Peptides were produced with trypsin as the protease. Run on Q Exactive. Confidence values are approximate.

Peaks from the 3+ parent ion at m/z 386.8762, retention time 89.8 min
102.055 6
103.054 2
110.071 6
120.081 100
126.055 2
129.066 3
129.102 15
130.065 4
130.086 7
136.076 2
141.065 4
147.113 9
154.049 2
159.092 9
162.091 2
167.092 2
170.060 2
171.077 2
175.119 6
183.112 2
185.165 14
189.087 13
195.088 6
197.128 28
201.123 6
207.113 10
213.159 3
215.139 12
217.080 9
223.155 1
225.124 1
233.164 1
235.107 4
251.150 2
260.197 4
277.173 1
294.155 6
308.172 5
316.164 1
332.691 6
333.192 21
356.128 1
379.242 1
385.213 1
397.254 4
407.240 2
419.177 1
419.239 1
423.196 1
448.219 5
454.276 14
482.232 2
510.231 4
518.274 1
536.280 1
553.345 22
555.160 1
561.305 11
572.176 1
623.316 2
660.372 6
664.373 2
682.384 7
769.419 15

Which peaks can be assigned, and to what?
102.06: a1, 110.07: immonium H, 120.08: immonium F, 129.10: y1-H2O, 130.09: y1-NH3, 147.11: y1, 167.09: internal-GH-CO, 189.09: internal-SE-CO, 195.09: internal-GH, 207.11: internal-FS-CO, 215.14: a2, 217.08: internal-SE, 223.16: internal-HL-CO, 225.12: b2-H2O, 235.11: internal-FS, 251.15: internal-HL, 260.20: y2, 277.17: y5++, 294.16: internal-VGH, 308.17: internal-GHL, 332.69: y6-H2O++, 379.24: y3-H2O, 385.21: y7++, 397.25: y3, 407.24: internal-VGHL, 423.20: internal-EVGH, 454.28: y4, 553.35: y5, 664.37: y6-H2O, 682.38: y6, 769.42: y7

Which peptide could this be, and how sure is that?
ELFSEVGHLK - confident